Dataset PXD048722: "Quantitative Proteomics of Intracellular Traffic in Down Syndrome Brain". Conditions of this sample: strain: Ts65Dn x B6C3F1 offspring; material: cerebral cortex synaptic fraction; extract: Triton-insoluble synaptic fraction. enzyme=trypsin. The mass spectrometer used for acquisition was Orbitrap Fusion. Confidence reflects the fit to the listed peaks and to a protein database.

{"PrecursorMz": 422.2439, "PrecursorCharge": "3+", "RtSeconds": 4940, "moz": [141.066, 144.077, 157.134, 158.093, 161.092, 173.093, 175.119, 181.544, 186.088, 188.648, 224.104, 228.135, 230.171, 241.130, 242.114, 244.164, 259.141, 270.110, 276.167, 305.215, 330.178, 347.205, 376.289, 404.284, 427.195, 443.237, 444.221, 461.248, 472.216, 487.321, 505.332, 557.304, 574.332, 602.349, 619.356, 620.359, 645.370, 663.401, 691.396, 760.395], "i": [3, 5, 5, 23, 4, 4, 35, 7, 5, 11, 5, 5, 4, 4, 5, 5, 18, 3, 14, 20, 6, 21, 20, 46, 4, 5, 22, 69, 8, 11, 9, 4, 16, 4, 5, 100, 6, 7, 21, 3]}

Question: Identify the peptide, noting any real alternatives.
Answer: [TMTpro]-VTDALNATR (0.99)

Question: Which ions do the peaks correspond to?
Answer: 158.093 y1-NH3+ | 173.093 internal AT | 175.119 y1+ | 186.088 internal NA | 228.135 internal LN | 259.141 y2-NH3+ | 276.167 y2+ | 305.215 whole tag | 330.178 y3-NH3+ | 347.205 y3+ | 376.289 a1+ | 404.284 b1+ | 443.237 y4-H2O+ | 444.221 y4-NH3+ | 461.248 y4+ | 487.321 b2-H2O+ | 505.332 b2+ | 557.304 y5-NH3+ | 574.332 y5+ | 602.349 b3-H2O+ | 620.359 b3+ | 645.370 y6+ | 663.401 a4+ | 691.396 b4+ | 760.395 y7+

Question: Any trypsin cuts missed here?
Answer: It has none.

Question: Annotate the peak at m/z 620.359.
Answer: What appears at m/z 620.359 is b3+, namely the first 3 residues (VTD), charge 1+.

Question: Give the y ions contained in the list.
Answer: y1, y2, y3, y4, y5, y6 and y7.